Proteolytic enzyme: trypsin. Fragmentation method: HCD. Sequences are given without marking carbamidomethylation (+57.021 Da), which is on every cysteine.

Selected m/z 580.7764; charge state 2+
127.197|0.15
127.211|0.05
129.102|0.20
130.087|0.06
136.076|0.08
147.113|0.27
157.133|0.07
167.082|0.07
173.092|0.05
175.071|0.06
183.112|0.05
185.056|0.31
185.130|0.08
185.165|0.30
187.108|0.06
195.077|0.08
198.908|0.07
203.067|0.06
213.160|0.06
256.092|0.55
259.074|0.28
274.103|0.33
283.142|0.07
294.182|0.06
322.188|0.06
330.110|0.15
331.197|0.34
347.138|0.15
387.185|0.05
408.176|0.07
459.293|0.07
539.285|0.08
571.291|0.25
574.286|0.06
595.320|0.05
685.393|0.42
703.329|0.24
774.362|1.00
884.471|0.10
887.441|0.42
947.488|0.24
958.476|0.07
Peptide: DSALAENEPSK, confident, 99%
Calculated mass: 1159.5357 Da
Precursor error: +2.2 ppm
Explained intensity: 58%
Cleavages seen: 7 of 10
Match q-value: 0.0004
Stretches of unproven order: D1-S2, N7-E8, P9-S10
Peak labels: 129.102 y(1)-18, 130.087 y(1)-17, 147.113 y(1), 157.133 AL-28 internal, 175.071 a(2), 185.056 b(2)-18, 185.130 AL internal, 203.067 b(2), 256.092 b(3)-18, 274.103 b(3), 331.197 y(3), 387.185 b(4), 574.286 y(5), 703.329 y(6), 774.362 y(7), 887.441 y(8), 958.476 y(9)